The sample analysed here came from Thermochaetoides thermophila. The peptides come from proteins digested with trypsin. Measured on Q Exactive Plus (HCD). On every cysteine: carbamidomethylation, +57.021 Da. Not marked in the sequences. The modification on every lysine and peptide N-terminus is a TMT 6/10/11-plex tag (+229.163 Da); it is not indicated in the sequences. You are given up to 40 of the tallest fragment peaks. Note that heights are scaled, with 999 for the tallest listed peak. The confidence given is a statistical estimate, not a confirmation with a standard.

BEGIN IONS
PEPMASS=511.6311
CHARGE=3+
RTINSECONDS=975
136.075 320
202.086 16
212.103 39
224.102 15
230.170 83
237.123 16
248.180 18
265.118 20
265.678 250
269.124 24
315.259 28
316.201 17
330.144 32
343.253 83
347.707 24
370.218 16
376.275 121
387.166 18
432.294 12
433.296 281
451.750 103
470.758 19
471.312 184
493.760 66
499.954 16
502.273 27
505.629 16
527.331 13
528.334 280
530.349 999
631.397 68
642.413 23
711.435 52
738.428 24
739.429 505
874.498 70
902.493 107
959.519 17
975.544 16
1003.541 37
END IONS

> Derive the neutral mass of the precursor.
1531.871 Da, from (m/z − 1.00728) × 3.

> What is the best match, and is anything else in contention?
{"IQGPNYTPGK": "very high, 99%"}

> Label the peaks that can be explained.
Y immonium at 136.075, int(PN) at 212.103, whole tag at 230.170, int(YT-28) at 237.123, int(YT) at 265.118, y3^2+ at 265.678, int(GPN) at 269.124, a1 at 315.259, y4^2+ at 316.201, b1 at 343.253, y1 at 376.275, y2 at 433.296, b2 at 471.312, prec-18^3+ at 505.629, b3 at 528.334, y3 at 530.349, y4 at 631.397, a5 at 711.435, b5 at 739.429, a6 at 874.498, b6 at 902.493, a7 at 975.544, b7 at 1003.541